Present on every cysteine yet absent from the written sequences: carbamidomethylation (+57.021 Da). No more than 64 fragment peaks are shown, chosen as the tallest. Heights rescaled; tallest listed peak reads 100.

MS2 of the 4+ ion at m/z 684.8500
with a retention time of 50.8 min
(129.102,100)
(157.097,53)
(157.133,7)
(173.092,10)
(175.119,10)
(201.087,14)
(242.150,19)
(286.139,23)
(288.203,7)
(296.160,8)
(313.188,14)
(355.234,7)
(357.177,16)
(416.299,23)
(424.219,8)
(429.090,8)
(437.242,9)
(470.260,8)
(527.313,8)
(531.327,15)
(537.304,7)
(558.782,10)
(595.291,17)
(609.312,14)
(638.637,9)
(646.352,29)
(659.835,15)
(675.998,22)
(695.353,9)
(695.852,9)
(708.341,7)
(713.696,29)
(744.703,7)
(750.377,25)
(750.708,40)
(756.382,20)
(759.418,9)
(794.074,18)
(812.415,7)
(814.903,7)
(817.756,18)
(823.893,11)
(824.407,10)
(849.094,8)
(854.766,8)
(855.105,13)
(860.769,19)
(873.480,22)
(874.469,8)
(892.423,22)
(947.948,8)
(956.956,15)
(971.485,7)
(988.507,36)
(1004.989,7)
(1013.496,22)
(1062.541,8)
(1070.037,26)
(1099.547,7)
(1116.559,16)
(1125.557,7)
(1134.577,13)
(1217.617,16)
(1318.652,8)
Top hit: GVEALQLLEHEQATTQDNLDDKLR
ID confidence: near certain, 99%
Runners-up: none
Elemental formula: C115H190N34O43 | Calculated mass: 2735.3726 Da | Error: -0.6 ppm | Share of listed intensity explained: 83% | Bond coverage: 20 of 23 | Source protein: GTPase-activating protein and VPS9 domain-containing protein 1 (GAPVD1, Q14C86) | Protein's organism: Homo sapiens | Observed mass: 2735.371 Da | Order not fixed by the main ion series: G1-V2, E11-Q12, N18-L19
Fragment ions: a2 = 129.102, b2 = 157.097, y8 = 988.507, y18 3+ = 713.696, y5 = 646.352, y18 2+ = 1070.037, y13-H2O 2+ = 750.377, b3 = 286.139, y3 = 416.299, y15 2+ = 892.423, y7 = 873.480, y17 3+ = 675.998, y17 2+ = 1013.496, y19 3+ = 756.382, y22 3+ = 860.769, LQ internal = 242.150, y20 3+ = 794.074, y21 3+ = 817.756, y15 3+ = 595.291, y10 = 1217.617, y9 = 1116.559, b4 = 357.177, y4 = 531.327, y16 2+ = 956.956, y11 2+ = 659.835, EA internal = 201.087, y10 2+ = 609.312, ALQ internal = 313.188, b23 3+ M+1 = 855.105, y14 2+ = 823.893, y9 2+ = 558.782, y1 = 175.119, AT internal = 173.092, y7 2+ = 437.242, y12 2+ M+1 = 695.852, y12 2+ = 695.353, y11 = 1318.652, y16-H2O 2+ = 947.948, b5 = 470.260, b23 3+ = 854.766, y8-NH3 = 971.485, y14-H2O 2+ = 814.903, y2 = 288.203, LQL internal = 355.234, y19-NH3 2+ = 1125.557, y17-NH3 2+ = 1004.989, y9-NH3 = 1099.547

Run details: Material from Homo sapiens was analysed. Fragment ions were generated by HCD.